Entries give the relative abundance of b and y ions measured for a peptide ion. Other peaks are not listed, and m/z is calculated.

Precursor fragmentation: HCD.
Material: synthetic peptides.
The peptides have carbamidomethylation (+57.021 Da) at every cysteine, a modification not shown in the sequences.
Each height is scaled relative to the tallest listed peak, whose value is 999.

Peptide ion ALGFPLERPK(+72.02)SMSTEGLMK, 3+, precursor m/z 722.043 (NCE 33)
147.113 120 y1
185.128 295 b2
242.150 344 b3
278.153 157 y2
389.218 21 b4
391.237 27 y3
448.259 110 y4
577.301 30 y5
640.815 12 y11++
678.349 12 y6
700.374 19 b12++
718.865 43 y12++
765.381 27 y7
783.387 62 y13++
839.929 112 y14++
888.455 999 y15++
961.989 34 y16++
983.454 16 y9
990.500 359 y17++
1280.622 33 y11

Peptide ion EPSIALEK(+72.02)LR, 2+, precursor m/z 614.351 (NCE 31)
175.119 436 y1
227.103 54 b2
288.203 101 y2
314.135 73 b3
365.727 56 y5++
401.245 38 y6++
427.219 28 b4
488.319 163 y3
498.256 13 b5
549.830 31 y9++
617.362 291 y4
730.446 636 y5
801.483 999 y6
914.567 124 y7
940.499 7 b8
1001.599 126 y8
1098.652 17 y9

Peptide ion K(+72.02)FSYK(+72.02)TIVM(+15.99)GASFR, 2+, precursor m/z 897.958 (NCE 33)
175.119 999 y1
322.187 90 y2
348.192 648 b2
409.219 94 y3
435.224 718 b3
537.278 200 y5
684.313 169 y6
783.382 322 y7
896.466 140 y8
997.514 472 y9
1197.630 187 y10
1360.693 160 y11
1447.725 388 y12

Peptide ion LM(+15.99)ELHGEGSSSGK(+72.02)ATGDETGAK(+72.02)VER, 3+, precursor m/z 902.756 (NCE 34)
175.119 580 y1
261.127 132 b2
304.162 223 y2
403.230 267 y3
603.346 287 y4
640.312 170 b5
674.383 302 y5
731.405 749 y6
826.376 114 b7
832.452 860 y7
961.495 632 y8
970.430 151 b9
1076.522 365 y9
1133.543 999 y10
1201.515 176 b12
1234.591 945 y11
1305.628 644 y12
1401.631 142 b13

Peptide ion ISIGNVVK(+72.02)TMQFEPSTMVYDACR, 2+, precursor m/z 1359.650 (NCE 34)
175.119 999 y1
201.123 524 b2
485.272 359 b5
584.340 707 b6
683.409 272 b7
883.525 219 b8

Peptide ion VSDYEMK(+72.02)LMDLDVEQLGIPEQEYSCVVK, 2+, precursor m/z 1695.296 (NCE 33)
147.113 108 y1
246.181 200 y2
302.135 140 b3
345.250 149 y3
594.241 513 b5
725.281 371 b6
925.397 999 b7
1038.481 840 b8
1169.522 230 b9
1284.549 171 b10
1408.678 437 y12